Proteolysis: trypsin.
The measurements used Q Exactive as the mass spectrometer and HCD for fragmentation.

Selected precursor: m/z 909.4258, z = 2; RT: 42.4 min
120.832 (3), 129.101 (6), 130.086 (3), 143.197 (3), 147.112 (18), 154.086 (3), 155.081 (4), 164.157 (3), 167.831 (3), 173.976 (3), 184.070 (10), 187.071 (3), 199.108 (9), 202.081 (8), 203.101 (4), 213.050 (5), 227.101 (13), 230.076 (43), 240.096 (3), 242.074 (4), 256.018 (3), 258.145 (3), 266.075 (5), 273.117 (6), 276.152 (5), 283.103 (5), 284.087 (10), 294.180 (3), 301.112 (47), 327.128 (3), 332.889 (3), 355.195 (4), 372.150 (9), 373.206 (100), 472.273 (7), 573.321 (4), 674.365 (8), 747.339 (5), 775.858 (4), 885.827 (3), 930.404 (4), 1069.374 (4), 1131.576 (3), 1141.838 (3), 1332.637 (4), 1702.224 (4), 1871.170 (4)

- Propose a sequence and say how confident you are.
  NDAANSNTDIQTTVPEK - 0.99

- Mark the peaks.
  y(3) = 373.206, b(3) = 301.112, b(2) = 230.076, y(1) = 147.112, PE internal = 227.101, b(3)-NH3 = 284.087, b(4) = 372.150, PE-CO internal = 199.108, y(6) = 674.365, a(2) = 202.081, y(4) = 472.273, y(1)-H2O = 129.101, a(3) = 273.117, b(2)-NH3 = 213.050, b(3)-H2O = 283.103, y(2) = 276.152, TT internal = 203.101, y(5) = 573.321, y(3)-H2O = 355.195, DA internal = 187.071, y(2)-H2O = 258.145, y(10) = 1131.576, y(1)-NH3 = 130.086